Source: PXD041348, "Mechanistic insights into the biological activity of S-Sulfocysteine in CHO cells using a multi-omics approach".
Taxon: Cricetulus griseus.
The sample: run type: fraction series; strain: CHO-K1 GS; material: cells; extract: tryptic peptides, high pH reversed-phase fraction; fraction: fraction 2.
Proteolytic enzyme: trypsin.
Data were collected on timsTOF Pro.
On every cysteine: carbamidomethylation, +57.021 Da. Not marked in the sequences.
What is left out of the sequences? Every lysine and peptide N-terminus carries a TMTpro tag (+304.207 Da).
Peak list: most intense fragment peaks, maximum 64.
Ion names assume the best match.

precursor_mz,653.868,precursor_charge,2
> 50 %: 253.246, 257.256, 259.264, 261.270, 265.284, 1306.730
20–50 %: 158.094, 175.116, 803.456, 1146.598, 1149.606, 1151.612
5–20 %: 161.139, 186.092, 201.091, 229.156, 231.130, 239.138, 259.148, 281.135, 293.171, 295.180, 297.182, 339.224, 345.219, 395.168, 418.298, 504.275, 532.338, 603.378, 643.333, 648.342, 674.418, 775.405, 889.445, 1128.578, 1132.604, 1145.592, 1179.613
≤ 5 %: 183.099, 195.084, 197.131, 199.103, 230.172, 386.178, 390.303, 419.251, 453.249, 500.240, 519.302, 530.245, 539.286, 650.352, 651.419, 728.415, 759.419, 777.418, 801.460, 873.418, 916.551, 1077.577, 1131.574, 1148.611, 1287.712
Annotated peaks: {"y1 +R": 175.116, "y4 +IES": 504.275, "y7 +AAE": 775.405, "y8 +N": 889.445, "b1 +I": 418.298, "b2 +N": 532.338, "b3 +A": 603.378, "b4 +A": 674.418, "b5 +E": 803.456, "b6 +I": 916.551, "b8 +ES": 1132.604, "y1-NH3": 158.094, "a1": 390.303, "prec": 1306.730}
Top hit: INAAEIESR
P(correct): 0.99
Modified residues: only the fixed ones | Chemical formula: C49[13C]7H96N14[15N]2O19 | Theoretical neutral mass: 1305.7213 Da | Cleavages seen: 7 of 8 | Protein match: Tyrosine-protein phosphatase non-receptor type (Ptpn11, A0A9J7FYL8) | Species: Cricetulus griseus | Order taken from the database: E7-S8